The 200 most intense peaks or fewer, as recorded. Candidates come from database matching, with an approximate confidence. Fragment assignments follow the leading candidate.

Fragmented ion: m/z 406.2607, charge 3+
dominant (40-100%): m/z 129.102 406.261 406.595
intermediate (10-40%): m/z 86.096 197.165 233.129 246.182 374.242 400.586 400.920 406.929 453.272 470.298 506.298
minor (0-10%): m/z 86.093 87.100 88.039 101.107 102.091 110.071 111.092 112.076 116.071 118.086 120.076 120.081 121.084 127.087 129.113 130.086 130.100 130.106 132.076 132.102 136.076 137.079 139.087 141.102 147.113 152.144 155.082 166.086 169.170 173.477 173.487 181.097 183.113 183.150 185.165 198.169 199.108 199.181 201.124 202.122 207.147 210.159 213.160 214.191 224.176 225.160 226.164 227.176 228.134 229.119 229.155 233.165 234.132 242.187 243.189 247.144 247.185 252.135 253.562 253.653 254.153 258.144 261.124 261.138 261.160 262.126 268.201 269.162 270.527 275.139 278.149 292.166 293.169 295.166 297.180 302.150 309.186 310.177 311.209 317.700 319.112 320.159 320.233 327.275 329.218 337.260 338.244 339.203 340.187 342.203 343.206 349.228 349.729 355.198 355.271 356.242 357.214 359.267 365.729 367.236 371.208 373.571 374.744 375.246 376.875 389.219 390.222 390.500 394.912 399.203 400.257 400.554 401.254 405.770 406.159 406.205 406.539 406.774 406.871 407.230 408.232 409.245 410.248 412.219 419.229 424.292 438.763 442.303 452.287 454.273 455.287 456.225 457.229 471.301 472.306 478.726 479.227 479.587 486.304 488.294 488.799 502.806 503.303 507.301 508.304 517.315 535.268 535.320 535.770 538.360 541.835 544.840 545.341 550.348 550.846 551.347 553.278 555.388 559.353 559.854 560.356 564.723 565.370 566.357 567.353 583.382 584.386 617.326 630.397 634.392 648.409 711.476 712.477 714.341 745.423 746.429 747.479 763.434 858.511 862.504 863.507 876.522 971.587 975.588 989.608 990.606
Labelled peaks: 118.086: y1 +V; 246.182: y2 +K; 409.245: y3 +Y; 506.298: y4 +P; 253.653: y4^2; 634.392: y5 +K; 317.700: y5^2; 747.479: y6 +L; 374.242: y6^2; 862.504: y7 +D; 975.588: y8 +L; 488.294: y8^2; 544.840: y9^2 +L; 242.187: b2 +KL; 355.271: b3 +L; 470.298: b4 +D; 583.382: b5 +L; 711.476: b6 +K; 356.242: b6^2; 971.587: b8 +PY; 486.304: b8^2; 550.348: b9^2 +K; 229.155: y2-NH3; 309.186: y5-NH3^2; 365.729: y6-NH3^2; 224.176: b2-H2O; 225.160: b2-NH3; 337.260: b3-H2O; 338.244: b3-NH3; 452.287: b4-H2O; 453.272: b4-NH3; 565.370: b5-H2O; 566.357: b5-NH3; 541.835: b9-NH3^2; 101.107: a1; 214.191: a2; 327.275: a3; 442.303: a4; 555.388: a5; 400.257: prec-H2O^3; 400.586: prec-NH3^3; 406.261: prec^3; 199.181: int. LL-CO; 201.124: int. LD-CO; 227.176: int. LL; 229.119: int. LD; 233.129: int. PY-CO; 261.124: int. PY; 292.166: int. YK; 342.203: int. LLD; 357.214: int. DLK; 389.219: int. KPY; 455.287: int. LLDL; 517.315: int. KPYK; 86.096: imm L/I; 88.039: imm D; 136.076: imm Y; 87.100: imm L/I 13C; 137.079: imm Y 13C; 226.164: b2-NH3 13C; 234.132: int. PY-CO 13C; 243.189: b2 13C; 247.185: y2 13C; 254.153: y4^2 13C; 262.126: int. PY 13C; 293.169: int. YK 13C; 343.206: int. LLD 13C; 374.744: y6^2 13C; 375.246: y6^2 13C2; 390.222: int. KPY 13C; 400.920: prec-NH3^3 13C; 401.254: prec-NH3^3 13C2; 406.595: prec^3 13C; 406.929: prec^3 13C2; 410.248: y3 13C; 454.273: b4-NH3 13C; 471.301: b4 13C; 472.306: b4 13C2; 488.799: y8^2 13C; 507.301: y4 13C; 508.304: y4 13C2; 545.341: y9^2 13C; 550.846: b9^2 13C; 551.347: b9^2 13C2; 584.386: b5 13C; 712.477: b6 13C; 863.507: y7 13C
Rank 1: KLLDLKPYKV
Confidence: firm, 99%
Calculated mass: 1215.7591 Da; Mass error: +1.0 ppm; Matched intensity: 70%; Cleavages seen: 9 of 9; Species: Homo sapiens; Precursor neutral mass: 1215.760 Da

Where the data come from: Derived from Homo sapiens. Experimental condition: run type: fraction series; strain: SK-N-MC expressing HLA-A*02:01; material: cells; health: Ewing sarcoma; treatment: interferon gamma; dose: 100 IU/mL; time: 24 h; extract: HLA class I peptides (bb7.2 immunoprecipitation); fraction: 1. Note that the peptides were measured with no protease digestion. Measured on Orbitrap Fusion (HCD).